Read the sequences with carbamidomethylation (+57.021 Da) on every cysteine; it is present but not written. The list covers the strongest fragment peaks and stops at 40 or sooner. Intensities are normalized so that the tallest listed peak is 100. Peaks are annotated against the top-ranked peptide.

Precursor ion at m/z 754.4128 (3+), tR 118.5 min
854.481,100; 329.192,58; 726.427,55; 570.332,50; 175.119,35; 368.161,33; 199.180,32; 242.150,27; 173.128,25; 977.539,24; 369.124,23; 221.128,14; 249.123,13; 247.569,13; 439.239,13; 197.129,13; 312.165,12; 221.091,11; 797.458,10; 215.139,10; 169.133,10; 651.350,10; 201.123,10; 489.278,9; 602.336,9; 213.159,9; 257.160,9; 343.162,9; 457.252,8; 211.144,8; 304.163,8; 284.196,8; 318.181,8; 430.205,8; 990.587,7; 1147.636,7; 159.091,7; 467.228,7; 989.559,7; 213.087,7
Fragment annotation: {"y1 +R": 175.119, "y3 +PG": 329.192, "y4 +Q": 457.252, "y5 +I": 570.332, "y7 +GV": 726.427, "y8 +A": 797.458, "y9 +G": 854.481, "b2 +YG": 221.091, "b3 +F": 368.161, "b4 +V": 467.228, "b6 +IA": 651.350, "y3-NH3": 312.165, "y4-H2O": 439.239, "VT-CO internal": 173.128, "TI-H2O internal": 197.129, "VT internal": 201.123, "VI internal": 213.159, "TI internal": 215.139, "IQ internal": 242.150, "VIA internal": 284.196, "GFV internal": 304.163, "IDN internal": 343.162}
ID: YGFVIAVTTIDNIGAGVIQPGR, secure
PTMs: none | Chemical formula: C103H165N27O30 | Theoretical neutral mass: 2260.2216 Da | Mass error: -2.2 ppm | Explained intensity: 71% | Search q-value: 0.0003 | Source protein: DNA-directed RNA polymerase II subunit RPB7 (POLR2G, P62487) | Position in protein: 42-63 | Precursor neutral mass: 2260.217 Da | Order not shown by the fragments: Y1-G2, I5-A6, V7-I13, G16-V17, P20-G21

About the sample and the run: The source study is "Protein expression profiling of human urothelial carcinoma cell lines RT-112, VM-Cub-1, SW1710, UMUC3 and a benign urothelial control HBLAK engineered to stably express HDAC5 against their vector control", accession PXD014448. The sample comes from Homo sapiens. The sample: strain: VM-CUB-1; material: cultured cells; genotype: empty vector control; health: urothelial carcinoma; medium: DMEM GlutaMAX with 10% fetal calf serum. Digest: trypsin. Fragmentation was carried out by HCD, with Q Exactive as the instrument.